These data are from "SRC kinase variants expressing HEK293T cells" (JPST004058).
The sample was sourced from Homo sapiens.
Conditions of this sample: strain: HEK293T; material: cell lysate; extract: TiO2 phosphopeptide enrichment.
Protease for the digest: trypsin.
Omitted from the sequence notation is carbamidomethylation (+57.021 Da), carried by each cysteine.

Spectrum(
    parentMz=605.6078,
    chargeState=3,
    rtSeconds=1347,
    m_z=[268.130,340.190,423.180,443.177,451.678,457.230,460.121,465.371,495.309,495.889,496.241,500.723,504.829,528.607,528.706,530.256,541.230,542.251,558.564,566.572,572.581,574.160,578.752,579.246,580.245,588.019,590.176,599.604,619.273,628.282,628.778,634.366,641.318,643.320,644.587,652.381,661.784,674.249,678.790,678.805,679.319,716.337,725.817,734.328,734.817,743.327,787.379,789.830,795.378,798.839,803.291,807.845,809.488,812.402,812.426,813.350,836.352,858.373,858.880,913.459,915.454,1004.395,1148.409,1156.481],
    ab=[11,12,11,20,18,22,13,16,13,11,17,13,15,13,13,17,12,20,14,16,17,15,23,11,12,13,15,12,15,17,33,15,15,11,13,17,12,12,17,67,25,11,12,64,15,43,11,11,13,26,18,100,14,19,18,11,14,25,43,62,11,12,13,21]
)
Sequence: VTEETVY(ph)TCTGHPLK (prob. 99%)
Share of listed intensity explained: 54% | Bonds covered: 9 of 14 | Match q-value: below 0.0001 | Taxon: Homo sapiens | Order taken from the database: T10-K15
Ions assigned: y6+ (652.381), y7+ (812.402), y8+ (913.459), y8++ (457.230), y9+ (1156.481), y9++ (578.752), y10++ (628.282), y11++ (678.805), y12++ (743.327), y12+++ (495.889), y13++ (807.845), y14++ (858.373), y14+++ (572.581), y6-H2O+ (634.366), y7-NH3+ (795.378), y10-H2O++ (619.273), y12-H2O++ (734.328), y12-NH3++ (734.817), y13-H2O++ (798.839), b5-H2O+ (542.251), b6-H2O+ (641.318), parent-H2O+++ (599.604), y14++ isotope (858.880)